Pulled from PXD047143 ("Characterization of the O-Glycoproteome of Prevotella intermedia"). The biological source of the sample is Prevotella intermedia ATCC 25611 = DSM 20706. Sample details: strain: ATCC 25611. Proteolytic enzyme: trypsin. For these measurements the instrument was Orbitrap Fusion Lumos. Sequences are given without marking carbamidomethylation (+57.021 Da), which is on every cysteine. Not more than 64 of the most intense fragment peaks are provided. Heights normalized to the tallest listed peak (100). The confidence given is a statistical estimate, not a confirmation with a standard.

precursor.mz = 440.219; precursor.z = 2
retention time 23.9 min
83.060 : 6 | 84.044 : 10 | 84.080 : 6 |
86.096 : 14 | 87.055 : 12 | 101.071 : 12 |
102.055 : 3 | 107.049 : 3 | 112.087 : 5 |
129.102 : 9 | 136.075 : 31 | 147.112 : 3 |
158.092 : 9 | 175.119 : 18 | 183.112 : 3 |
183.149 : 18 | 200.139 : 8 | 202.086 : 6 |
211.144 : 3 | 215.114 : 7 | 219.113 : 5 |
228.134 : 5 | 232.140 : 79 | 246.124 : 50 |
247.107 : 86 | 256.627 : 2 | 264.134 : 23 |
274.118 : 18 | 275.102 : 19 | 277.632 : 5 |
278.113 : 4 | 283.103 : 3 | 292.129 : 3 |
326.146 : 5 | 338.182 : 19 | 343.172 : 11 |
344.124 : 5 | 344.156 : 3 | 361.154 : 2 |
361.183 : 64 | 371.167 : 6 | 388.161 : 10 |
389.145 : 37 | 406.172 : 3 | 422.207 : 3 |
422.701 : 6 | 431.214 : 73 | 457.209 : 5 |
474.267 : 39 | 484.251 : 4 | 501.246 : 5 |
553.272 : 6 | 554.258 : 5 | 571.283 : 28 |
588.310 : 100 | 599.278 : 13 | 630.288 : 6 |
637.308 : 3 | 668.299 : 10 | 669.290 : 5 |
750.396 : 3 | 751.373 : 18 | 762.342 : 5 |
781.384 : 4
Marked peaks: y1 +R = 175.119; y2 +G = 232.140; y3 +E = 361.183; y4 +L = 474.267; y5 +N = 588.310; y6 +Y = 751.373; b2 +QY = 292.129; b3 +N = 406.172; y1-NH3 = 158.092; y2-NH3 = 215.114; y3-H2O = 343.172; y3-NH3 = 344.156; y5-NH3 = 571.283; b2-H2O = 274.118; b2-NH3 = 275.102; b3-H2O = 388.161; b3-NH3 = 389.145; b4-H2O = 501.246; b5-H2O = 630.288; a1 = 101.071; a2 = 264.134; prec-H2O 2+ = 431.214; NL-CO internal = 200.139; NL internal = 228.134; YN internal = 278.113; Imm-E-H2O = 84.044; Imm-L/I = 86.096; Imm-N = 87.055; Imm-E = 102.055; Imm-R-NH3 = 112.087; Imm-Y = 136.075
Possible sequences:
1. QYNLEGR [99%]
PTMs: none | Molecular formula: C37H58N12O13 | Cleavages seen: 6 of 6 | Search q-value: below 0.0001 | Observed mass: 878.423 Da